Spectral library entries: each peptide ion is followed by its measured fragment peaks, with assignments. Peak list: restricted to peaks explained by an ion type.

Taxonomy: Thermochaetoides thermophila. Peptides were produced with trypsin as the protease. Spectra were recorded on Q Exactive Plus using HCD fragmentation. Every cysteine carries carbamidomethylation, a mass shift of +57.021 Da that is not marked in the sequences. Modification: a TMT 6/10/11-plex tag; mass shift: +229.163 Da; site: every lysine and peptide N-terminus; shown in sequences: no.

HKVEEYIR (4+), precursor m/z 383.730
<peaks>
m_z:102.055 rel:7 ann:E immonium,
m_z:136.075 rel:29 ann:Y immonium,
m_z:158.092 rel:6 ann:y1-NH3,
m_z:175.119 rel:30 ann:y1,
m_z:184.118 rel:48 ann:b1++,
m_z:230.170 rel:100 ann:intact tag,
m_z:242.166 rel:3 ann:b2+++,
m_z:259.092 rel:4 ann:int EE,
m_z:271.176 rel:8 ann:y2-NH3,
m_z:288.202 rel:15 ann:y2,
m_z:339.233 rel:7 ann:a1,
m_z:362.746 rel:84 ann:b2++,
m_z:367.228 rel:21 ann:b1,
m_z:412.280 rel:13 ann:b3++,
m_z:434.239 rel:3 ann:y3-NH3,
m_z:451.265 rel:25 ann:y3,
m_z:476.802 rel:13 ann:b4++,
m_z:541.323 rel:5 ann:b5++,
m_z:562.297 rel:8 ann:y4-H2O,
m_z:580.308 rel:20 ann:y4,
m_z:691.340 rel:13 ann:y5-H2O,
m_z:709.351 rel:17 ann:y5
</peaks>
Conf.: almost certain, 99%

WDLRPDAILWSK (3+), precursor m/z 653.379
<peaks>
m_z:159.091 rel:5 ann:W immonium,
m_z:213.087 rel:4 ann:int PD,
m_z:230.170 rel:20 ann:intact tag,
m_z:284.124 rel:3 ann:int PDA,
m_z:376.275 rel:15 ann:y1,
m_z:400.734 rel:8 ann:b4++,
m_z:416.249 rel:4 ann:b1,
m_z:463.307 rel:23 ann:y2,
m_z:482.271 rel:10 ann:int DLRP,
m_z:506.773 rel:47 ann:b6++,
m_z:531.276 rel:73 ann:b2,
m_z:542.293 rel:7 ann:b7++,
m_z:598.835 rel:8 ann:b8++,
m_z:647.378 rel:4 ann:parent-H2O+++,
m_z:649.387 rel:31 ann:y3,
m_z:655.376 rel:12 ann:b9++,
m_z:714.431 rel:100 ann:y10++,
m_z:748.416 rel:5 ann:b10++,
m_z:762.471 rel:17 ann:y4,
m_z:771.946 rel:4 ann:y11++,
m_z:783.435 rel:10 ann:b4-NH3,
m_z:875.556 rel:6 ann:y5,
m_z:946.591 rel:24 ann:y6,
m_z:995.515 rel:4 ann:b6-NH3,
m_z:1066.552 rel:7 ann:b7-NH3,
m_z:1158.670 rel:9 ann:y8,
m_z:1179.633 rel:3 ann:b8-NH3
</peaks>
Conf.: almost certain, 99%

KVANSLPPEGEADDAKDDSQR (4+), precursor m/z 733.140
<peaks>
m_z:175.118 rel:10 ann:y1,
m_z:230.170 rel:12 ann:intact tag,
m_z:343.750 rel:6 ann:b2++,
m_z:379.270 rel:10 ann:b3++,
m_z:390.208 rel:25 ann:y3,
m_z:436.291 rel:18 ann:b4++,
m_z:470.802 rel:5 ann:b5-H2O++,
m_z:479.806 rel:64 ann:b5++,
m_z:505.234 rel:15 ann:y4,
m_z:524.782 rel:26 ann:y7++,
m_z:527.343 rel:11 ann:b6-H2O++,
m_z:536.349 rel:78 ann:b6++,
m_z:582.296 rel:19 ann:y8++,
m_z:584.874 rel:5 ann:b7++,
m_z:587.940 rel:6 ann:y14+++,
m_z:588.272 rel:7 ann:y14+++ M+1,
m_z:620.291 rel:56 ann:y15+++,
m_z:675.327 rel:7 ann:y10++,
m_z:728.634 rel:10 ann:parent-H2O++++,
m_z:728.886 rel:13 ann:parent-NH3++++,
m_z:768.359 rel:17 ann:y12++,
m_z:790.954 rel:5 ann:b11++,
m_z:832.878 rel:7 ann:y13++,
m_z:847.449 rel:8 ann:b18+++,
m_z:881.406 rel:52 ann:y14++,
m_z:920.927 rel:7 ann:y15-H2O++,
m_z:929.932 rel:100 ann:y15++,
m_z:941.496 rel:5 ann:b14++,
m_z:958.607 rel:18 ann:b5,
m_z:977.515 rel:5 ann:y6,
m_z:986.473 rel:8 ann:y16++,
m_z:1043.692 rel:11 ann:a6,
m_z:1048.558 rel:5 ann:y7,
m_z:1071.689 rel:35 ann:b6
</peaks>
Conf.: almost certain, 99%

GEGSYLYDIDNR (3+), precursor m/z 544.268
<peaks>
m_z:136.075 rel:77 ann:Y immonium,
m_z:158.092 rel:1 ann:y1-NH3,
m_z:175.119 rel:6 ann:y1,
m_z:201.123 rel:4 ann:int DI-CO,
m_z:229.118 rel:2 ann:int DI,
m_z:230.170 rel:4 ann:intact tag,
m_z:233.091 rel:2 ann:int SY-H2O,
m_z:249.159 rel:5 ann:int YL-CO,
m_z:251.102 rel:3 ann:int SY,
m_z:272.134 rel:7 ann:y2-NH3,
m_z:277.154 rel:1 ann:int YL,
m_z:279.097 rel:6 ann:int YD,
m_z:289.161 rel:43 ann:y2,
m_z:387.161 rel:3 ann:y3-NH3,
m_z:392.181 rel:2 ann:int LYD,
m_z:404.188 rel:12 ann:y3,
m_z:416.233 rel:3 ann:b2,
m_z:473.255 rel:7 ann:b3,
m_z:500.245 rel:2 ann:y4-NH3,
m_z:517.272 rel:32 ann:y4,
m_z:532.292 rel:10 ann:a4,
m_z:542.276 rel:17 ann:b4-H2O,
m_z:560.287 rel:57 ann:b4,
m_z:614.288 rel:1 ann:y5-H2O,
m_z:615.272 rel:3 ann:y5-NH3,
m_z:632.299 rel:55 ann:y5,
m_z:695.355 rel:37 ann:a5,
m_z:705.340 rel:8 ann:b5-H2O,
m_z:723.350 rel:100 ann:b5,
m_z:777.352 rel:1 ann:y6-H2O,
m_z:778.337 rel:3 ann:y6-NH3,
m_z:795.362 rel:61 ann:y6,
m_z:808.440 rel:8 ann:a6,
m_z:836.434 rel:33 ann:b6,
m_z:908.446 rel:9 ann:y7,
m_z:1114.523 rel:4 ann:b8
</peaks>
Conf.: almost certain, 99%